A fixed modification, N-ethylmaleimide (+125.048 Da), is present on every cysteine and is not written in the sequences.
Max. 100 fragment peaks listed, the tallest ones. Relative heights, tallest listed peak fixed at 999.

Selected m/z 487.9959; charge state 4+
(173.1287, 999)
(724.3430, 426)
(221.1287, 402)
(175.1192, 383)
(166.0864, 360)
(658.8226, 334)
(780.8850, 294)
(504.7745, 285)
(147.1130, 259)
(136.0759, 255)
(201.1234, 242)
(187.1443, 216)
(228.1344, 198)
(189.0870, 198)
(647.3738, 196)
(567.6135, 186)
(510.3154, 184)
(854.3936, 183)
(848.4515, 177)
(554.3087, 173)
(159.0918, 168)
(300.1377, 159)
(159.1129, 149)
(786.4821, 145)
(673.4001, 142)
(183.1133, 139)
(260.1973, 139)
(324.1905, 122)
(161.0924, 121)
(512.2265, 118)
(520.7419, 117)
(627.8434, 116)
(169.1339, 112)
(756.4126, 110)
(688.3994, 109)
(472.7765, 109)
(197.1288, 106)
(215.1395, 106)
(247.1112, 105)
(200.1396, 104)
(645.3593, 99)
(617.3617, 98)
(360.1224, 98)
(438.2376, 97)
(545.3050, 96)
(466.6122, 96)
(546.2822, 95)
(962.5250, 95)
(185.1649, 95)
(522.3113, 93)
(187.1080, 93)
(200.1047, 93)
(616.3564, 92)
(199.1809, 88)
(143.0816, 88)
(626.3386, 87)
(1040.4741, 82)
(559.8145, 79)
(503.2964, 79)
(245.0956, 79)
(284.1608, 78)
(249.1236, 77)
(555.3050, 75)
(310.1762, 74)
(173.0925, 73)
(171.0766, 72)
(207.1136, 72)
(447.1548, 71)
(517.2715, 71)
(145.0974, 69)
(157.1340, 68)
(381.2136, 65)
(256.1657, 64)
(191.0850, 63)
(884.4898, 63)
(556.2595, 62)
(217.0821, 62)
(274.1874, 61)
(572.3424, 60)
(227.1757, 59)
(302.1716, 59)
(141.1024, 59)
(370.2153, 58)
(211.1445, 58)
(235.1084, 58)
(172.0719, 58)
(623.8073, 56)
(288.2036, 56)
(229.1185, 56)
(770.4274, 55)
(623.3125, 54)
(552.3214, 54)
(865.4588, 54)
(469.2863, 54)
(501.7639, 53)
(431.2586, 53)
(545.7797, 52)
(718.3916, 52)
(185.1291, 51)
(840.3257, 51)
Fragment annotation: y1 (147.1130), y2 (310.1762), y3 (381.2136), y6 (718.3916), y7 (865.4588), y8 2+ (501.7639), y11 2+ (658.8226), y12 2+ (724.3430), y13 2+ (780.8850), b2 (201.1234), b2-H2O (183.1133), a2 (173.1287), int. IST-H2O (284.1608), int. IST (302.1716), Y immonium (136.0759)
Sequence: SISTLMANEHFHSIAYK
Chance of being right: 0.98
Chemical formula: C87H133N23O26S; Monoisotopic mass: 1947.9513 Da; Precursor mass error: +1.6 ppm; Bond coverage: 10 of 16; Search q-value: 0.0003; Measured neutral mass: 1947.954 Da

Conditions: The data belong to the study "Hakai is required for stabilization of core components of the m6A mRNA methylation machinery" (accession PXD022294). The material is from Drosophila melanogaster. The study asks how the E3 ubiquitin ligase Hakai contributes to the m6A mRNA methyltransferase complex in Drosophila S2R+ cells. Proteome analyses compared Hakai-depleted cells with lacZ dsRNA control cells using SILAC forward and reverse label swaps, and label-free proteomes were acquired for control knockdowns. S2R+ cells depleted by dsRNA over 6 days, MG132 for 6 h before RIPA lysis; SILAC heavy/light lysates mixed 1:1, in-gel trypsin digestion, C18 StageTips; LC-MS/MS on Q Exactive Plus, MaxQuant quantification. Recorded for this sample: strain: S2R+; material: cells; genotype: control knockdown (lacZ dsRNA). The protease used was trypsin. The spectra come from Q Exactive Plus, and fragmentation was by HCD.